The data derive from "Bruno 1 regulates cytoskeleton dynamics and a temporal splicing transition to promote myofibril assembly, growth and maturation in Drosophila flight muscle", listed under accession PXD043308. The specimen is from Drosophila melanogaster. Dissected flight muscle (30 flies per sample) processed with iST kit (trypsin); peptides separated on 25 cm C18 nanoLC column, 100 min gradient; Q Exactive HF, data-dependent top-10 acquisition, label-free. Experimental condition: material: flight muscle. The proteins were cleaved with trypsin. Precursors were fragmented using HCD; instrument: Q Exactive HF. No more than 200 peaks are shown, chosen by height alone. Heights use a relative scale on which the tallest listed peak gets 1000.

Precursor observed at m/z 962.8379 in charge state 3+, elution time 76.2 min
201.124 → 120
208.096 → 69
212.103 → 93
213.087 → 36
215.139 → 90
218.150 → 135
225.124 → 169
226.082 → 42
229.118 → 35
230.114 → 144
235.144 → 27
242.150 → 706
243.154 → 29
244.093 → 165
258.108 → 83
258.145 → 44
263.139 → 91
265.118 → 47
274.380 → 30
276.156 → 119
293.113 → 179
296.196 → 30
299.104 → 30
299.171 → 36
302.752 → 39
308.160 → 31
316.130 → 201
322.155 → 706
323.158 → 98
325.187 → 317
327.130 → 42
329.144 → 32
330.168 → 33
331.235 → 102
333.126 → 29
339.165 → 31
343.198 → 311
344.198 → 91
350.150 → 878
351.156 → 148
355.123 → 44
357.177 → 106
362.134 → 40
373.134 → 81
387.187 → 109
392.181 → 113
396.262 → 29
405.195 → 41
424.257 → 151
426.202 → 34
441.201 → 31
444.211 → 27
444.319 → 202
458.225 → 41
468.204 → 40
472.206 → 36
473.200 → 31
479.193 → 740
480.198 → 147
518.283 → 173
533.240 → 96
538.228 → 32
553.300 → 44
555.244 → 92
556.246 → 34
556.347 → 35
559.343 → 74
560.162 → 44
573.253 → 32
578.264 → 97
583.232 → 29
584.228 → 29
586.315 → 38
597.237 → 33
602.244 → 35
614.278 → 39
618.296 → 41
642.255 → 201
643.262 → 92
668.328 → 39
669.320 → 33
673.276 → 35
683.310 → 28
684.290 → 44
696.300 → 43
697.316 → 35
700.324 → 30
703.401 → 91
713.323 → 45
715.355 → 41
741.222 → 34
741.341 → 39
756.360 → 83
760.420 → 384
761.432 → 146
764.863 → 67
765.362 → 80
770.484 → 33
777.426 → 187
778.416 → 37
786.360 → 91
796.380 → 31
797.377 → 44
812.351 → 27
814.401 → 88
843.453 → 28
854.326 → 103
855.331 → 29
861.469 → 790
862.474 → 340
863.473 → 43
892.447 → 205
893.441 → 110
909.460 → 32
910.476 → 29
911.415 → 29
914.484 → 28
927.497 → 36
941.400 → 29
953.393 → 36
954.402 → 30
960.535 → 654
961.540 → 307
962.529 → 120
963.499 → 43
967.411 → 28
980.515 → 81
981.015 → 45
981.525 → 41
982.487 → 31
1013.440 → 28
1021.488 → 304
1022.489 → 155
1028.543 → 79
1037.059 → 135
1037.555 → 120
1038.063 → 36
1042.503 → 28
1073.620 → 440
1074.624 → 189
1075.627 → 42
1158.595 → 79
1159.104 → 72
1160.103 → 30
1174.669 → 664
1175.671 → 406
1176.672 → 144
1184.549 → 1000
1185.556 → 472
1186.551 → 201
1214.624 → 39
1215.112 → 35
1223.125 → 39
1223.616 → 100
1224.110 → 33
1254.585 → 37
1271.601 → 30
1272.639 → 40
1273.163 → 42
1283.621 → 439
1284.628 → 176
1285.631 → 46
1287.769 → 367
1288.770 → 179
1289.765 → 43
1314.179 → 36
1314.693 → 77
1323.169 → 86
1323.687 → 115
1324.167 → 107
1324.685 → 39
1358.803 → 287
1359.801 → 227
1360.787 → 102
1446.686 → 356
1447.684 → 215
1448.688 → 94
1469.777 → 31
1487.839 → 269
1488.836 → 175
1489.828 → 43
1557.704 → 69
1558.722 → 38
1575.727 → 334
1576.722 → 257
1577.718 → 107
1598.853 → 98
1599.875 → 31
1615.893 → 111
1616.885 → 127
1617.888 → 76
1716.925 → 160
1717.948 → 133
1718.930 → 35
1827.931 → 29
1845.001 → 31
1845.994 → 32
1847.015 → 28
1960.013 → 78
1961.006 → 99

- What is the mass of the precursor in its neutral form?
  With 1.00728 as the proton mass, (m/z − 1.00728) × 3 = 2885.492 Da.

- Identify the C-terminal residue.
  That is lysine (K).

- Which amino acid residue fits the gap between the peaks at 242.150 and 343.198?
  Observed difference: 101.048. Matching residue: threonine (T). Residue mass: 101.048.

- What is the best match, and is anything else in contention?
  IQTVENELDQTQEALTLVTGK[+57.0215]LEEK (confidence 90%)

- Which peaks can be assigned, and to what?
  201.124 (int. TV), 212.103 (int. QT-H2O), 215.139 (int. LT), 225.124 (b2-NH3+), 226.082 (int. EN-H2O), 229.118 (int. VE), 230.114 (int. QT), 242.150 (b2+), 243.154 (b2+ M+1), 244.093 (int. EN), 258.108 (int. QE), 258.145 (y2-H2O+), 276.156 (y2+), 325.187 (b3-H2O+), 329.144 (int. QEA), 330.168 (int. TVE), 339.165 (int. NEL-H2O), 343.198 (b3+), 344.198 (b3+ M+1), 355.123 (int. ENE-H2O), 357.177 (int. NEL), 373.134 (int. ENE), 387.187 (y3-H2O+), 405.195 (y3+), 424.257 (b4-H2O+), 444.211 (int. TVEN), 458.225 (int. QTVE), 472.206 (int. VENE), 473.200 (int. DQTQ), 518.283 (y4+), 553.300 (b5-H2O+), 668.328 (b6-NH3+), 703.401 (y5+), 760.420 (y6+), 796.380 (b7-H2O+), 797.377 (b7-NH3+), 814.401 (b7+), 843.453 (y7-H2O+), 861.469 (y7+), 862.474 (y7+ M+1), 863.473 (y7+ M+2), 909.460 (b8-H2O+), 914.484 (y16-NH3++), 960.535 (y8+), 961.540 (y8+ M+1), 980.515 (y17++), 981.015 (y17++ M+1), 981.525 (y17++ M+2), 1028.543 (y18-NH3++), 1037.059 (y18++), 1037.555 (y18++ M+1), 1038.063 (y18++ M+2), 1042.503 (b9+), 1073.620 (y9+), 1074.624 (y9+ M+1), 1075.627 (y9+ M+2), 1158.595 (y20++), 1159.104 (y20++ M+1), 1174.669 (y10+), 1175.671 (y10+ M+1), 1176.672 (y10+ M+2), 1223.125 (y21++), 1223.616 (y21++ M+1), 1224.110 (y21++ M+2), 1254.585 (b11-NH3+), 1271.601 (b11+), 1314.179 (y23-H2O++), 1323.169 (y23++), 1358.803 (y12+), 1359.801 (y12+ M+1), 1487.839 (y13+), 1488.836 (y13+ M+1), 1489.828 (y13+ M+2), 1598.853 (y14-NH3+), 1615.893 (y14+), 1616.885 (y14+ M+1), 1617.888 (y14+ M+2), 1716.925 (y15+), 1845.001 (y16+), 1845.994 (y16+ M+1), 1960.013 (y17+), 1961.006 (y17+ M+1)

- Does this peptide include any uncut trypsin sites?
  Missed cleavages: none.

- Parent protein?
  Tropomyosin-1, isoforms 33/34 (Tm1, P49455), residues 50 to 74; number of other genes with the same peptide: 2.